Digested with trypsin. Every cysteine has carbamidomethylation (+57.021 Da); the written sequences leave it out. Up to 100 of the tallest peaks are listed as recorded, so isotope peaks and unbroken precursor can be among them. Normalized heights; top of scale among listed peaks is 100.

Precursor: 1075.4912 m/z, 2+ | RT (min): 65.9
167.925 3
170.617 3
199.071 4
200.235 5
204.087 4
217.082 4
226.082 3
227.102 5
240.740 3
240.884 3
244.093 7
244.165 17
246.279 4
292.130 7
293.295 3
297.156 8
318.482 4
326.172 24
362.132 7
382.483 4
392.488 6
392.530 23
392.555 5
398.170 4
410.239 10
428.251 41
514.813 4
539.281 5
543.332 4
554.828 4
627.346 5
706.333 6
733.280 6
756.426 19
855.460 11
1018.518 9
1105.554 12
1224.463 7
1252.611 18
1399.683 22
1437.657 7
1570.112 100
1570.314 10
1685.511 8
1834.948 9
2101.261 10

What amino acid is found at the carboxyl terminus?
Lysine, K.

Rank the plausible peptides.
ESYQNEFFSYIDAQPSPK
Reliability: near certain

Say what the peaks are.
199.071 -> b2-H2O, 217.082 -> b2, 244.165 -> y2, 297.156 -> int(AQP), 362.132 -> b3-H2O, 398.170 -> int(FSY), 410.239 -> y4-H2O, 428.251 -> y4, 539.281 -> y5-NH3, 627.346 -> y6, 733.280 -> b6-H2O, 855.460 -> y8, 1018.518 -> y9, 1105.554 -> y10, 1252.611 -> y11, 1399.683 -> y12

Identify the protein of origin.
Vacuolar protein sorting-associated protein 33A (A0A5K4FAI0), residues 16 to 33.

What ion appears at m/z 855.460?
Identity of m/z 855.460: y8 - the last 8 residues (IDAQPSPK), charge 1+.

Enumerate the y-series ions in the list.
y2, y4, y6, y8, y9, y10, y11 and y12.

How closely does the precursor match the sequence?
The mass error is +1.8 ppm, as the calculated m/z is 1075.4893.